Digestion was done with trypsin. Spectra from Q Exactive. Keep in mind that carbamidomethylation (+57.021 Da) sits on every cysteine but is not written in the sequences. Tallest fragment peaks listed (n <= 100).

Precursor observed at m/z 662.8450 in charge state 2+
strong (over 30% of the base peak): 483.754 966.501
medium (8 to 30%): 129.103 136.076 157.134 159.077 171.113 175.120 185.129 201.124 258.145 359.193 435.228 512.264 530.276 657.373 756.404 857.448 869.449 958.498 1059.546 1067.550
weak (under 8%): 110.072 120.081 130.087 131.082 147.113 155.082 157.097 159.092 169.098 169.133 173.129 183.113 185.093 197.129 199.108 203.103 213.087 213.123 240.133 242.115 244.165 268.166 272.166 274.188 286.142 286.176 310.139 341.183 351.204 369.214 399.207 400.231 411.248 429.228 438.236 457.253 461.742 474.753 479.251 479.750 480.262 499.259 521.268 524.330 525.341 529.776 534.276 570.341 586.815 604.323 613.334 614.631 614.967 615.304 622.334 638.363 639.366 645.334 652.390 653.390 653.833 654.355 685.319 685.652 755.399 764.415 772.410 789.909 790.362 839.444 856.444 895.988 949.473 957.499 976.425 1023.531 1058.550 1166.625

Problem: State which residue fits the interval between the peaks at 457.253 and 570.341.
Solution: The residue mass of leucine or isoleucine (L/I) is 113.084, which matches the gap of 113.088.

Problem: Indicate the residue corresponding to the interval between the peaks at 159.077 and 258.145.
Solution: Measured gap 99.068 versus residue mass 99.068: a match to valine (V).

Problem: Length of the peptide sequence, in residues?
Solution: Length: 14 residues.

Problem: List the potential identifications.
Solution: SAVTPPDSLGPAGR (0.99)

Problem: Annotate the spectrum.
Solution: 131.082 [a_2]; 155.082 [int GP]; 159.077 [b_2]; 169.098 [int PA]; 171.113 [int AV]; 173.129 [int VT-CO]; 175.120 [y_1]; 183.113 [int VT-H2O]; 185.093 [int PD-CO]; 199.108 [int TP]; 201.124 [int VT]; 213.087 [int PD]; 240.133 [b_3-H2O]; 258.145 [b_3]; 268.166 [int LGP]; 310.139 [int PPD]; 341.183 [b_4-H2O]; 359.193 [b_4]; 369.214 [int AVTP]; 400.231 [y_4]; 435.228 [y_9^2+]; 438.236 [b_5-H2O]; 457.253 [y_5]; 474.753 [y_10-H2O^2+]; 483.754 [y_10^2+]; 534.276 [y_11^2+]; 570.341 [y_6]; 639.366 [y_7-H2O]; 657.373 [y_7]; 869.449 [y_9]; 949.473 [y_10-NH3]; 966.501 [y_10]; 1067.550 [y_11]; 1166.625 [y_12]